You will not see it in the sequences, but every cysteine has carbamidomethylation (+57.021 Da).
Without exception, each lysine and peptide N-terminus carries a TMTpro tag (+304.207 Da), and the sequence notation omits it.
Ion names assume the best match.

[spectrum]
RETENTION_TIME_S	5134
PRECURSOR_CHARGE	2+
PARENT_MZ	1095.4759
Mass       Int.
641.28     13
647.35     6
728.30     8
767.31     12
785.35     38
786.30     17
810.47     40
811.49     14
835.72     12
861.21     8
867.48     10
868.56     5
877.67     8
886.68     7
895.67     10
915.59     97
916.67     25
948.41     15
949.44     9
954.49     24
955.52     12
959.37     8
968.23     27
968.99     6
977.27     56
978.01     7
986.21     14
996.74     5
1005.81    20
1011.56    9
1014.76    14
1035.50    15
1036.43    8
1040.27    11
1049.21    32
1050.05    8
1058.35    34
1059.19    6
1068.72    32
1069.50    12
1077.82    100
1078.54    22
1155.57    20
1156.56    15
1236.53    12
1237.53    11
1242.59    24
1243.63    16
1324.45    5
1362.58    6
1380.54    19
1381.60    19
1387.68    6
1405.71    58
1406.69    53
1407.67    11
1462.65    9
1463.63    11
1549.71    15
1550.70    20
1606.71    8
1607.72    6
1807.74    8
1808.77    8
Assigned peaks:
641.28	y8
647.35	b6
728.30	y9
767.31	y10-H2O
785.35	y10
786.30	y10 isotope
810.47	b7
811.49	b7 isotope
867.48	b8
868.56	b8 isotope
948.41	y11
949.44	y11 isotope
954.49	b9
955.52	b9 isotope
1011.56	b10
1035.50	y12
1036.43	y12 isotope
1068.72	b11
1155.57	b12
1156.56	b12 isotope
1236.53	y15
1237.53	y15 isotope
1242.59	b13
1243.63	b13 isotope
1362.58	y17-H2O
1380.54	y17
1381.60	y17 isotope
1387.68	b14-H2O
1405.71	b14
1406.69	b14 isotope
1462.65	b15
1463.63	b15 isotope
1549.71	b16
1606.71	b17
1607.72	b17 isotope
1807.74	b20
1808.77	b20 isotope
Top hit: GGGGGGYGSGGSSYGSGGGSYGSG [0.99]
Molecular formula: C83[13C]7H129N25[15N]2O37
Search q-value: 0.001
Precursor neutral mass: 2188.937 Da
Order not fixed by the main ion series: G1-G6, G18-S20, Y21-G24

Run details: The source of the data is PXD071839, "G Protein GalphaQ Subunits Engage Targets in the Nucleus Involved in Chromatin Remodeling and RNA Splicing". The sample was obtained from Homo sapiens. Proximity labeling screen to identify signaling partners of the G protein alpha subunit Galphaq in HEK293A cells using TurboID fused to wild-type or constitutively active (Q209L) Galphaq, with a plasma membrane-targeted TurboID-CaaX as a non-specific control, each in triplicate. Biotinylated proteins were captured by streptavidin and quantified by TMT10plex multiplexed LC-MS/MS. Conditions of this sample: strain: HEK293A; material: cells; extract: streptavidin pulldown of biotinylated proteins; multiplexed conditions: Galphaq(Q209L)-TurboID, Galphaq(wild type)-TurboID, TurboID-CaaX control. Peptides were generated by digestion with trypsin. The spectra come from Orbitrap Fusion, and fragmentation was by CID. Expect fragment mass errors of up to 0.5 m/z.